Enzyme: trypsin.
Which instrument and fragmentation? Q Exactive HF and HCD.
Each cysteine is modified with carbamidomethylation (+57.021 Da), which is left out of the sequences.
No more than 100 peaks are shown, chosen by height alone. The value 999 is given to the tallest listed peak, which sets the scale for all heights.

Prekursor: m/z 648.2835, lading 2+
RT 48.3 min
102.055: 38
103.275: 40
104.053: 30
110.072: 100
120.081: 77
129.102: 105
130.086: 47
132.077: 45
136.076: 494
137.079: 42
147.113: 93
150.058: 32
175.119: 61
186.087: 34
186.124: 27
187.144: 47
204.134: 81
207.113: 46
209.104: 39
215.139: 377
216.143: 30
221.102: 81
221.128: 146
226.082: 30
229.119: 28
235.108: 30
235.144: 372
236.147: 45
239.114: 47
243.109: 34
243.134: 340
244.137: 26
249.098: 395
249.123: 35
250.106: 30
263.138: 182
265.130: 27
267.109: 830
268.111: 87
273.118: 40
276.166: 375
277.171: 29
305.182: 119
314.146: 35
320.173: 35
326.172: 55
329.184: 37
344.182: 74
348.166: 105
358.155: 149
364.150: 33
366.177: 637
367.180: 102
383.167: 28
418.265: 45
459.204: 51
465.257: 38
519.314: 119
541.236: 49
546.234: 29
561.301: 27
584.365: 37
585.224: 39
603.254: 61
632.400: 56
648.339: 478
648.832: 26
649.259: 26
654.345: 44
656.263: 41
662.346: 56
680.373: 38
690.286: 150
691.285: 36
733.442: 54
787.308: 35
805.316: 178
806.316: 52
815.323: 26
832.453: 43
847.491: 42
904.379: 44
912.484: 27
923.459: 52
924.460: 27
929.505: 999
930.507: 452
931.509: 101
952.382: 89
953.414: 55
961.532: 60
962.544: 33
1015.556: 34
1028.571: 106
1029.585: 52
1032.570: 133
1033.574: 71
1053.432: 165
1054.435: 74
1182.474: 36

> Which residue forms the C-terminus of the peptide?
M = methionine.

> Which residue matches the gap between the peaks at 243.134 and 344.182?
The observed gap, 101.048, agrees with the residue mass of threonine (T), 101.048.

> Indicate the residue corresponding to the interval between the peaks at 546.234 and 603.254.
The residue mass of glycine (G) is 57.021, which matches the gap of 57.020.

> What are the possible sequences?
IETFDSGSTHAM (confidence 99%)

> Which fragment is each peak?
150.058: y1
358.155: y3
459.204: y4
546.234: y5
603.254: y6
690.286: y7
805.316: y8
952.382: y9
1053.432: y10
1182.474: y11
243.134: b2
344.182: b3
787.308: y8-H2O
326.172: b3-H2O
215.139: a2
364.150: int. TFD
383.167: int. GSTH
102.055: Imm-E
104.053: Imm-M
110.072: Imm-H
120.081: Imm-F
216.143: a2 13C
244.137: b2 13C
691.285: y7 13C
806.316: y8 13C
1054.435: y10 13C

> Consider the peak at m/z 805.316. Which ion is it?
m/z: 805.316 | Ion: y8 | Description: the last 8 residues (DSGSTHAM), charge 1+